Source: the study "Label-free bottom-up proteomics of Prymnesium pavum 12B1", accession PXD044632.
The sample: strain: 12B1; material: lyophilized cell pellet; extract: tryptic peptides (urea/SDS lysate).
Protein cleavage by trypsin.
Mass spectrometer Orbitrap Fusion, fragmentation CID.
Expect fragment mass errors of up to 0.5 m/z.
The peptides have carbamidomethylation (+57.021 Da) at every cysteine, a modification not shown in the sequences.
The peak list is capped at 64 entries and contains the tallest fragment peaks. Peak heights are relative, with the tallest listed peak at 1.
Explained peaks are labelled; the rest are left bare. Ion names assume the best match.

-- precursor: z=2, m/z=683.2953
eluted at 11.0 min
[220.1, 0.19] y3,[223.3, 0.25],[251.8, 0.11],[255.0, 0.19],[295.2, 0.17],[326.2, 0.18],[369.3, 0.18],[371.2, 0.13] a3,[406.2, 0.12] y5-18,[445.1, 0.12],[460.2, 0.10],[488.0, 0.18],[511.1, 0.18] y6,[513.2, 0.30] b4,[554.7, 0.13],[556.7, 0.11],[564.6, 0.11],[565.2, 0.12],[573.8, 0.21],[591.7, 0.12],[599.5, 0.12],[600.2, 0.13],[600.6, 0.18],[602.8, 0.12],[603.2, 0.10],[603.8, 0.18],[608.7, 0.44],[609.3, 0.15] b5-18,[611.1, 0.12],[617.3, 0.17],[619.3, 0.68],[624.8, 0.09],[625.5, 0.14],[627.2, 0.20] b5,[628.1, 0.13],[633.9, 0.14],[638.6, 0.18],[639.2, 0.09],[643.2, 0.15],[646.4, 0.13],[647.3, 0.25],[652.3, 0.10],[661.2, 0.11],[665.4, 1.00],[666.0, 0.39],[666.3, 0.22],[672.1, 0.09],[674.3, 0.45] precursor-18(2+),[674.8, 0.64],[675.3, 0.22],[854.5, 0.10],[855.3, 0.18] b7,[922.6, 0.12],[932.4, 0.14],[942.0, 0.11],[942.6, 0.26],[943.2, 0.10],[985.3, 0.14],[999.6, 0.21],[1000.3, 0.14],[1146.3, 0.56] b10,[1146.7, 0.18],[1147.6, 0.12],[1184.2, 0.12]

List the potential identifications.
1. RQNNNNNSGFSGG | 99%

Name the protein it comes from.
Phospholipid scramblase (AB1Y20_020854, A0AB34JYF3), residues 357 to 369.

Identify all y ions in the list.
y3 and y6.

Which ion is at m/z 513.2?
The signal at m/z 513.2 is annotated b4: the first 4 residues (RQNN), charge 1+.

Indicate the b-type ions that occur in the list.
b4, b5, b7 and b10.